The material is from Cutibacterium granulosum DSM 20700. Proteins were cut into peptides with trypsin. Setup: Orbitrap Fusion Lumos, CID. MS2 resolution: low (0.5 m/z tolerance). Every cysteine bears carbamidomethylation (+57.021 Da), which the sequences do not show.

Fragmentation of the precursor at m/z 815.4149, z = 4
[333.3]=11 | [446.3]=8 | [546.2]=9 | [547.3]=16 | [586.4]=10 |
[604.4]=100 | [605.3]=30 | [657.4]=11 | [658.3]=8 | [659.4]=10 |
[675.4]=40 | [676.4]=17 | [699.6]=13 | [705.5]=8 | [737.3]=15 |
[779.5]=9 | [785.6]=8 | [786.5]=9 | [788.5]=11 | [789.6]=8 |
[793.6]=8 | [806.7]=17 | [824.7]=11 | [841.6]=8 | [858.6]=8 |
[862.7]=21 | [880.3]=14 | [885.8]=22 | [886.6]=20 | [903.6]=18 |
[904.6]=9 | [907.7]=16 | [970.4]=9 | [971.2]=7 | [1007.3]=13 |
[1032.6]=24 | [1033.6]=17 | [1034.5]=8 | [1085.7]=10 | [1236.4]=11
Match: ADSKDAAAQVQLDDGKTVAQTLEDLAGTIGEK - very likely, 90%
Elemental formula: C136H228N38O54
Precursor error: +1.3 ppm
Backbone bonds with an ion: 12 of 31
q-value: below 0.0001
From protein: Elongation factor Ts (tsf, U1F3E8)
Position in protein: 100-131
Residues whose order the peaks leave open: A1-A7, A8-Q11, L12-Q20, G30-K32
What each peak is:
604.4 y6+
675.4 y7+
605.3 y6+ M+1
1032.6 y10+
903.6 y9+
676.4 y7+ M+1
1033.6 y10+ M+1
547.3 y5+
1007.3 b20++
824.7 b24+++
657.4 y7-H2O+ or b13++
333.3 y3+
788.5 y8+
1236.4 b24++
659.4 b7+
1085.7 b11+
904.6 y9+ M+1
446.3 y4+
705.5 b21+++